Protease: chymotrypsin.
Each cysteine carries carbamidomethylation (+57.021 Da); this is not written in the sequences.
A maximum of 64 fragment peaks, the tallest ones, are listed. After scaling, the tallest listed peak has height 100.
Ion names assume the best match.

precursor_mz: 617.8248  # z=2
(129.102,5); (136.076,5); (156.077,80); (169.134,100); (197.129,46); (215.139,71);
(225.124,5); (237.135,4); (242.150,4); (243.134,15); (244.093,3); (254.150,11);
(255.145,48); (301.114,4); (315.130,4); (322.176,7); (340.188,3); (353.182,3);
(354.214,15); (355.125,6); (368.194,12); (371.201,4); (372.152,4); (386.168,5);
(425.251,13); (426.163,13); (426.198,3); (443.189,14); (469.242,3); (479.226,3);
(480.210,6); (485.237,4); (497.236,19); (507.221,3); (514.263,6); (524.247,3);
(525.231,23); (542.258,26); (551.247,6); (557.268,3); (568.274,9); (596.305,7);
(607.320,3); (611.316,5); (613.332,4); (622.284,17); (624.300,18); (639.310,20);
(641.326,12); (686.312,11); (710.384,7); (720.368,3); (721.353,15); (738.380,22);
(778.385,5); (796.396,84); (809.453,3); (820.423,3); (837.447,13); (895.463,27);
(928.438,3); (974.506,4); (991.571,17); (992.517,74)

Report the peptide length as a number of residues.
Residue count: 12.

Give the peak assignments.
* 156.077 = y1 +H
* 255.145 = y2 +V
* 354.214 = y3 +V
* 425.251 = y4 +A
* 796.396 = y8
* 895.463 = y9 +V
* 992.517 = y10 +P
* 243.134 = b2 +EL
* 340.188 = b3 +P
* 237.135 = y2-18
* 607.320 = y6-18
* 778.385 = y8-18
* 974.506 = y10-18
* 225.124 = b2-18
* 322.176 = b3-18
* 721.353 = b7-18
* 215.139 = a2
* 169.134 = internal-PV-28
* 197.129 = internal-PV
* 242.150 = internal-AAV
* 244.093 = internal-NE
* 254.150 = internal-PVG
* 301.114 = internal-GNE
* 315.130 = internal-NEA
* 368.194 = internal-PVGN
* 372.152 = internal-GNEA
* 386.168 = internal-NEAA
* 497.236 = internal-PVGNE
* 568.274 = internal-PVGNEA

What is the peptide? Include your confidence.
ELPVGNEAAVVH, 0.99

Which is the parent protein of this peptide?
Uncharacterized protein Y92H12BR.3 (Y92H12BR.3, Q9BPN8), residues 234 to 245.

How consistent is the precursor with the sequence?
Expected m/z 617.8250; deviation -0.2 ppm.